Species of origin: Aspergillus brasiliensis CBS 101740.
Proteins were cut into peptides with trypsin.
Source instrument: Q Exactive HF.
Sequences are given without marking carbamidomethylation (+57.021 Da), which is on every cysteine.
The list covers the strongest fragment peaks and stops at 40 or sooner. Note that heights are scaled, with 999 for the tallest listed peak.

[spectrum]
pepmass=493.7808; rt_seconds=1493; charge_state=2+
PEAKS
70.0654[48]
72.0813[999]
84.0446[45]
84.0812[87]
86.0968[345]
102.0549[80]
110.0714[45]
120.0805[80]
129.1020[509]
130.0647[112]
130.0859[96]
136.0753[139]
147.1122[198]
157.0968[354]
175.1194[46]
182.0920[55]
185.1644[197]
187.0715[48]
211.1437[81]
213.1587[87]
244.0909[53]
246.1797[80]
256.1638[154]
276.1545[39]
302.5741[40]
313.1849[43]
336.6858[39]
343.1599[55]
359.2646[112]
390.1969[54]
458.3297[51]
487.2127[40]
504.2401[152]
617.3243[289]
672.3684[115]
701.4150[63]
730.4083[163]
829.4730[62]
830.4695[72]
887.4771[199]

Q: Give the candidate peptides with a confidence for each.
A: VGENEVLVK
Estimated probability: 99%

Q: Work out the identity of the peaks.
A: 147.1122 = y1, 246.1797 = y2, 359.2646 = y3, 458.3297 = y4, 701.4150 = y6, 830.4695 = y7, 887.4771 = y8, 157.0968 = b2, 130.0859 = y1-NH3, 129.1020 = a2, 185.1644 = internal-VL-CO, 187.0715 = internal-GE, 213.1587 = internal-VL, 244.0909 = internal-EN, 343.1599 = internal-NEV, 72.0813 = imm(V), 84.0446 = imm(E-H2O), 84.0812 = imm(K-NH3), 86.0968 = imm(L/I), 102.0549 = imm(E)

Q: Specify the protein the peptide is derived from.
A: Enoyl reductase (ER) domain-containing protein (ASPBRDRAFT_126966, A0A1L9UHT2), residues 31 to 39.

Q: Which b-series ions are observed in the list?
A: b2.

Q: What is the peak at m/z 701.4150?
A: Peak m/z 701.4150 -> y6: the last 6 residues (NEVLVK), charge 1+.